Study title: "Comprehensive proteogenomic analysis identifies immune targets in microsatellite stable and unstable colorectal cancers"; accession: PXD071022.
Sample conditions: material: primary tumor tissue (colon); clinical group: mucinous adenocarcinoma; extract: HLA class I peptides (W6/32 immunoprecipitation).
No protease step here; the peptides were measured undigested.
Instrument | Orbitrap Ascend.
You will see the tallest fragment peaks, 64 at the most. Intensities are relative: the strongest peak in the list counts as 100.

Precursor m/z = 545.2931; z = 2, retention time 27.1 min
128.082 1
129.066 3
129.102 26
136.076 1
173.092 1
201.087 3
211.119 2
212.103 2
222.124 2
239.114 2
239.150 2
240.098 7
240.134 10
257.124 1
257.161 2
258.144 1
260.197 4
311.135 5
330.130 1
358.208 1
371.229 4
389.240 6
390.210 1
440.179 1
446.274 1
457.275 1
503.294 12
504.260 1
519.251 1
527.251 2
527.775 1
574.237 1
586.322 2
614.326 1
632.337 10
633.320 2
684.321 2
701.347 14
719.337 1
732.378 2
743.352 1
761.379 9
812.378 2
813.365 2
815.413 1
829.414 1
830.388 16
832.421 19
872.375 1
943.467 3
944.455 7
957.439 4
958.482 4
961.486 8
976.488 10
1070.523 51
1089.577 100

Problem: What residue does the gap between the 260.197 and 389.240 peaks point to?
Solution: Difference 129.043, in line with glutamate (E) (residue mass 129.043).

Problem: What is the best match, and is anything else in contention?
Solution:
  KQTVEDEKL, near certain

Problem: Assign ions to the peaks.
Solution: b2-H2O = 239.150, b2-NH3 = 240.134, b2 = 257.161, y2 = 260.197, b3 = 358.208, y3-H2O = 371.229, y3 = 389.240, b4 = 457.275, b5 = 586.322, b6-NH3 = 684.321, b6 = 701.347, y6 = 732.378, b7-H2O = 812.378, b7-NH3 = 813.365, y7-H2O = 815.413, b7 = 830.388, y8-H2O = 943.467, y8-NH3 = 944.455, b8 = 958.482, y8 = 961.486, p = 1089.577
Likely co-fragmented peptide: QQAEEGSARL, 2+, precursor 544.77. Ions: b2 = 257.124, y4 = 446.274, y5 = 503.294, y6 = 632.337, y7 = 761.379, y8 = 832.421, b9 = 957.439